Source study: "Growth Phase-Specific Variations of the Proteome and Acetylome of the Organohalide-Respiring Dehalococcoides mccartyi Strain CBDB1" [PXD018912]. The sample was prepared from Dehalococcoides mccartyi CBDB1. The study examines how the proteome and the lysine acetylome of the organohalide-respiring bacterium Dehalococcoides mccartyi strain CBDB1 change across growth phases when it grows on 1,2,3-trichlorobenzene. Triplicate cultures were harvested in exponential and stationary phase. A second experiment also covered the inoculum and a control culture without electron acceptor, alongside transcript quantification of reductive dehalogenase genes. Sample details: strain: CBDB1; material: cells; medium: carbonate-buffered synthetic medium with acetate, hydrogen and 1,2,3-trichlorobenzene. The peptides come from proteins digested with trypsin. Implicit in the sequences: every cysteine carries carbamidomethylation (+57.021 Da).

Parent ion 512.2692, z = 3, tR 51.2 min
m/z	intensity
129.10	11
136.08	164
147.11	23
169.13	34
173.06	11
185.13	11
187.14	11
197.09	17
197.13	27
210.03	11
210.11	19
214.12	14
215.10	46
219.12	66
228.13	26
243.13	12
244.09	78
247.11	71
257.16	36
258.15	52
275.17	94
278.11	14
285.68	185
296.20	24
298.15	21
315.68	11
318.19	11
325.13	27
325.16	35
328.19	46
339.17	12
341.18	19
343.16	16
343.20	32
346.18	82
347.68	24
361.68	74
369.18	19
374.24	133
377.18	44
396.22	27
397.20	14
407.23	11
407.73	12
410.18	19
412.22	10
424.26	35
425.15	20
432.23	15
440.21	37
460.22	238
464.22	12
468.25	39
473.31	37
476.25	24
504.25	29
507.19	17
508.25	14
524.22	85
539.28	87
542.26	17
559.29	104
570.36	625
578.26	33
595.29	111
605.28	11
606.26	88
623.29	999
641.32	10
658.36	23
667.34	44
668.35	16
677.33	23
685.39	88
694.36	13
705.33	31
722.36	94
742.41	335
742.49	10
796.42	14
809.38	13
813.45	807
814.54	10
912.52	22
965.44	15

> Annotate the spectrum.
* 147.11 = y1 +K
* 275.17 = y2 +Q
* 374.24 = y3 +V
* 473.31 = y4 +V
* 570.36 = y5 +P
* 285.68 = y5^2
* 685.39 = y6 +D
* 343.20 = y6^2
* 742.41 = y7 +G
* 813.45 = y8 +A
* 407.23 = y8^2
* 912.52 = y9 +V
* 247.11 = b2 +M[Oxidation]V
* 346.18 = b3 +V
* 460.22 = b4 +N
* 623.29 = b5 +Y
* 722.36 = b6 +V
* 965.44 = b9 +AGD
* 129.10 = y1-H2O
* 257.16 = y2-H2O
* 258.15 = y2-NH3
* 796.42 = y8-NH3
* 396.22 = b4-CH4SO
* 559.29 = b5-CH4SO
* 605.28 = b5-H2O
* 606.26 = b5-NH3
* 658.36 = b6-CH4SO
* 705.33 = b6-NH3
* 219.12 = a2
* 318.19 = a3
* 432.23 = a4
* 595.29 = a5
* 694.36 = a6
* 169.13 = int PV-CO
* 173.06 = int GD
* 197.13 = int PV
* 214.12 = int VN
* 228.13 = int VQ
* 244.09 = int AGD
* 278.11 = int NY
* 296.20 = int PVV
* 343.16 = int VAGD
* 369.18 = int GDPV
* 377.18 = int VNY
* 424.26 = int PVVQ
* 476.25 = int VVNY
* 136.08 = imm(Y)

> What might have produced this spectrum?
M[Oxidation]VVNYVAGDPVVQK
Match probability: 0.99
Also possible: n/a

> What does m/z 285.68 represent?
At m/z 285.68 the ion is y5^2, which denotes the last 5 residues (PVVQK), charge 2+.

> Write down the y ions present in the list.
y1, y2, y3, y4, y5, y6, y7, y8 and y9.

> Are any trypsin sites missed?
No missed sites.

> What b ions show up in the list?
b2, b3, b4, b5, b6 and b9.